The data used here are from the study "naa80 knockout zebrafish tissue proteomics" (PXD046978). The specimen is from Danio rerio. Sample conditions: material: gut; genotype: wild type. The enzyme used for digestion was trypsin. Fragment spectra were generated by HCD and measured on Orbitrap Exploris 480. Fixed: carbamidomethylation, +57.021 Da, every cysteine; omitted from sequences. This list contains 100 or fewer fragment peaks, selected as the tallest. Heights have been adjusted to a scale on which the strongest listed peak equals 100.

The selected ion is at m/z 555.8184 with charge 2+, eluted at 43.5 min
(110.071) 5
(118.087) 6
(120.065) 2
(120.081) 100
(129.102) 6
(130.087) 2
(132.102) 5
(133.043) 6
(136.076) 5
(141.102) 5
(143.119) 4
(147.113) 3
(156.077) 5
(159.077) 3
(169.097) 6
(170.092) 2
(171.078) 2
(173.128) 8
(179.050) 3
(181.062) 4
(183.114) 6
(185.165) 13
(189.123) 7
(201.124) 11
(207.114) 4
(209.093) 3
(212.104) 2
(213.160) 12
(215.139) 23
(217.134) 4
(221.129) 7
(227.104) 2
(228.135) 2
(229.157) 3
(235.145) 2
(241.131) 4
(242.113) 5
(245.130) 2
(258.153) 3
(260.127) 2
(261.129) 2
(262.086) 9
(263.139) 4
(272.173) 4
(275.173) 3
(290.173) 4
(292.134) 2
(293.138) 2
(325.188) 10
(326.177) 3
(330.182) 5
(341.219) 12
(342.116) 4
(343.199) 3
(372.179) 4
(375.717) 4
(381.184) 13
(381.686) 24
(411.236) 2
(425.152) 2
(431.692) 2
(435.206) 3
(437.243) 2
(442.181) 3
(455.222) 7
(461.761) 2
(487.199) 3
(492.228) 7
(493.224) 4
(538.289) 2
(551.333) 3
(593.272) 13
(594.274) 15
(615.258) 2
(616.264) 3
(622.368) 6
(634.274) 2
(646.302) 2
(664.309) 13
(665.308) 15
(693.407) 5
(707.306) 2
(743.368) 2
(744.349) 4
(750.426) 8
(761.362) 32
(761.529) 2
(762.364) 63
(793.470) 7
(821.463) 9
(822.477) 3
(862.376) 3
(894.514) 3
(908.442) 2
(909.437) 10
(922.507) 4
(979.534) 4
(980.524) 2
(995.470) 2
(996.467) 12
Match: TRPPVAAGATGL [0.90]
Molecular formula: C48H83N15O15 | Precursor mass error: +2.6 ppm | Matched intensity: 12% | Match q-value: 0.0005 | Precursor neutral mass: 1109.622 Da | Order not shown by the fragments: T1-R2, P3-V5
Assigned peaks: 132.102 (y(1)); 189.123 (y(2)); 290.173 (y(3)); 258.153 (b(2)); 551.333 (b(5)); 622.368 (b(6)); 693.407 (b(7)); 750.426 (b(8)); 375.717 (b(8)²⁺); 821.463 (b(9)); 411.236 (b(9)²⁺); 922.507 (b(10)); 461.761 (b(10)²⁺); 979.534 (b(11)); 343.199 (y(4)-H2O); 241.131 (b(2)-NH3); 793.470 (a(9)); 894.514 (a(10))